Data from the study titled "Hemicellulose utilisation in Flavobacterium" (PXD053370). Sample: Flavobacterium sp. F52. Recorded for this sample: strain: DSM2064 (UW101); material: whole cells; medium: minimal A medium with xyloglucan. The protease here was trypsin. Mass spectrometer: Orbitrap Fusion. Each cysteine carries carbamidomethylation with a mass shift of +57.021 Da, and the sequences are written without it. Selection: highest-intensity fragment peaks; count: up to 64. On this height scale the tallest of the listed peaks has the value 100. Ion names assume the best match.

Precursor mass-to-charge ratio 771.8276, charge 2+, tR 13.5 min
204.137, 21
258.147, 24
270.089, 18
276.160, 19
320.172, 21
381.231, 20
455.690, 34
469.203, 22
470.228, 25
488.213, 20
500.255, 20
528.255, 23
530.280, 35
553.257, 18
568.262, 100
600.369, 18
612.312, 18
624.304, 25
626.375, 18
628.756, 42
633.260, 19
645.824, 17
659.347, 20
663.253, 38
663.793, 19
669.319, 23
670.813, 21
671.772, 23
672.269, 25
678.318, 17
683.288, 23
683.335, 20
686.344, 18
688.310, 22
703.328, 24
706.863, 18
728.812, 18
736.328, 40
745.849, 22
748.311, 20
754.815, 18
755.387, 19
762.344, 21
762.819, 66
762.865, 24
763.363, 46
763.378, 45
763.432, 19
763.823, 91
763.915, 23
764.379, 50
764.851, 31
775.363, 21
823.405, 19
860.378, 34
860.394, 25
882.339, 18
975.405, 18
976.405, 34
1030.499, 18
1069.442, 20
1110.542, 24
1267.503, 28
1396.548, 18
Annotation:
276.160,y2 +EK
568.262,y4 +YE
683.288,y5 +D
1069.442,y8 +DRD
671.772,y11(2+) +SAD
860.378,b8
975.405,b9 +D
488.213,b9(2+)
1267.503,b11 +YE
1396.548,b12 +E
258.147,y2-H2O
469.203,y7-NH3(2+)
663.253,y11-NH3(2+)
762.819,parent-H2O(2+)
672.269,y11(2+)+i
Interpretation: SLSADDRDDYEEK
Assignment confidence: probable, 95%
Elemental formula: C62H95N17O29
Mass error: -4.9 ppm
Intensity explained: 28%
Precursor neutral mass: 1541.641 Da
Order not fixed by the main ion series: S1-L2, S3-D5, D6-D8, Y10-E11